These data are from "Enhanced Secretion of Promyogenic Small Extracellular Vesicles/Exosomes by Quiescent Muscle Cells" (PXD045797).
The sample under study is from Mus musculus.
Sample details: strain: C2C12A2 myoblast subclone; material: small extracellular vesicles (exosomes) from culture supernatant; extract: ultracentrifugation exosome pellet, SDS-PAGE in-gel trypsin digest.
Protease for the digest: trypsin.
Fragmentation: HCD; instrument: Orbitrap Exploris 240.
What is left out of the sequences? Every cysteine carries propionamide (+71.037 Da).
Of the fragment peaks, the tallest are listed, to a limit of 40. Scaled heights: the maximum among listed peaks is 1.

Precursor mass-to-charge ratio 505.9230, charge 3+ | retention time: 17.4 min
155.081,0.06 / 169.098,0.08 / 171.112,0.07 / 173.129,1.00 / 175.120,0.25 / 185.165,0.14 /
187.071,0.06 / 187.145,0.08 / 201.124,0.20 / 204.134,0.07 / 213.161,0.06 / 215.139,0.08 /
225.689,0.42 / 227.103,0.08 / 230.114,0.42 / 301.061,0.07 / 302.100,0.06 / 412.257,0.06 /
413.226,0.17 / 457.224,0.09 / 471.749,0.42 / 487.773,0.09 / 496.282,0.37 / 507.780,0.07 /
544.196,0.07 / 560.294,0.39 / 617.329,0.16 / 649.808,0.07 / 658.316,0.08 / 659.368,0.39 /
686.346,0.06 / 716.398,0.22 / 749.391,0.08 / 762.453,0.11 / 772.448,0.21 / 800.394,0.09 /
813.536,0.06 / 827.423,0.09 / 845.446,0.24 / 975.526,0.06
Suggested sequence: TVDGENQIVFTHR
Confidence: very high
Competing matches: nothing close
PTMs: none
Formula: C65H102N20O22
Backbone bonds with an ion: 7 of 12
From protein: Tenascin (Tnc, Q80YX1)
Organism: Mus musculus
Cleavage: one end was not made by the enzyme
Order taken from the database: T1-V2, D3-E5, N6-Q7, T11-H12
Fragment matches: 173.129 (a2); 659.368 (y5); 560.294 (y4); 175.120 (y1); 772.448 (y6); 201.124 (b2); 413.226 (y3); 185.165 (IV-CO internal); 658.316 (y11++); 507.780 (y8++); 649.808 (y11-NH3++); 187.071 (GE internal); 213.161 (IV internal); 302.100 (DGE internal)